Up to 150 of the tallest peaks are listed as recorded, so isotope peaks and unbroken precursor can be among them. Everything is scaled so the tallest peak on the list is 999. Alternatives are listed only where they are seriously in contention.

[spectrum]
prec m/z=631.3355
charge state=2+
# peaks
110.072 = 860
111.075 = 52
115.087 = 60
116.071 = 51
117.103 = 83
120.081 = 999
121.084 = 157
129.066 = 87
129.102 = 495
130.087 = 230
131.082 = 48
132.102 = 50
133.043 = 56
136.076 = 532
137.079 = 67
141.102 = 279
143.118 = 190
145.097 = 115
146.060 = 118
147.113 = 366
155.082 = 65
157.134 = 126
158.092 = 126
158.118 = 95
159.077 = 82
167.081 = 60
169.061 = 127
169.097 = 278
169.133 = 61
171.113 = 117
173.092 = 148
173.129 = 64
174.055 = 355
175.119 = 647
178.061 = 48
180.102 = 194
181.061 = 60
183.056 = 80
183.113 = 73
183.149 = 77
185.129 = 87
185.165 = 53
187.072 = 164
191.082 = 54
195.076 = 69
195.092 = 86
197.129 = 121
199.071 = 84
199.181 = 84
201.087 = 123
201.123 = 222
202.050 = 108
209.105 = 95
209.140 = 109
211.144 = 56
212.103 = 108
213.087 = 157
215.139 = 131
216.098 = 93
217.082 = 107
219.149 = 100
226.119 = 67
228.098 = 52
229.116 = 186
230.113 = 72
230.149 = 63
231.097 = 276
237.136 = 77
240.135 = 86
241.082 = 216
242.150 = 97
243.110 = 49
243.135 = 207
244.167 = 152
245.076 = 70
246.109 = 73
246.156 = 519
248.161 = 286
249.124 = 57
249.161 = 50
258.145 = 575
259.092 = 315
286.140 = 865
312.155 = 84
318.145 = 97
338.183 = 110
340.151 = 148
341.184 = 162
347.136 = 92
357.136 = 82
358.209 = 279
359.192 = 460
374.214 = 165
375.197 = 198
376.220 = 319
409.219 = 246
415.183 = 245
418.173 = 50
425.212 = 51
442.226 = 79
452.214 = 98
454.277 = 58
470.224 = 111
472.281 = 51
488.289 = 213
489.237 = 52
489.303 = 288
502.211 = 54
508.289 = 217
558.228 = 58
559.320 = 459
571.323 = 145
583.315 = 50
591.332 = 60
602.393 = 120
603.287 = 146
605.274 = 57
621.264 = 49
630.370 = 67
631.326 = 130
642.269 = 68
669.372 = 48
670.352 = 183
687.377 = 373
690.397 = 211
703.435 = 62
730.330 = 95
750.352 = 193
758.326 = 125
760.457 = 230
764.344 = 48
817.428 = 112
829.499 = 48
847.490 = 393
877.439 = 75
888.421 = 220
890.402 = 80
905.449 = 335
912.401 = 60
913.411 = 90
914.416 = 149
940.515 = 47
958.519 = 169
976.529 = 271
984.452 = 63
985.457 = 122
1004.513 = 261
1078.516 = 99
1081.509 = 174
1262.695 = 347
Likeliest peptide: [+27.9949]-SAVESGTLIQTK
Posterior probability: 0.90
Runners-up: -
Elemental formula: C53H92N14O21
Backbone bonds with an ion: 10 of 11
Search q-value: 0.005
Source protein: Late histone H1-like (LOC118278895, A0A9R0DHV2)
Position in protein: 87-98
Residues whose order the peaks leave open: S1-A2
Peak annotations: 129.102 y1-18, 130.087 y1-17, 147.113 y1, 159.077 a2, 169.061 b2-18, 187.072 b2, 228.098 SGT-18 internal, 230.149 y2-18, 246.109 SGT internal, 248.161 y2, 249.161 y2 iso1, 258.145 a3, 286.140 b3, 358.209 y3-18, 359.192 y3-17, 376.220 y3, 415.183 b4, 472.281 y4-17, 489.303 y4, 502.211 b5, 602.393 y5, 642.269 b7-18, 703.435 y6, 760.457 y7, 847.490 y8, 958.519 y9-18, 976.529 y9

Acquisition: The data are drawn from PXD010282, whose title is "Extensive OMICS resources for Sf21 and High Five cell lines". The study's record names Spodoptera frugiperda and Trichoplusia ni. Recorded for this sample: strain: Sf21; material: cells; extract: tryptic peptides, high pH reversed-phase prefractionated; method: MaxQuant Andromeda peak list, HCD FTMS. The digestion used trypsin. Charge deconvolution was applied to those fragments whose charge was readable.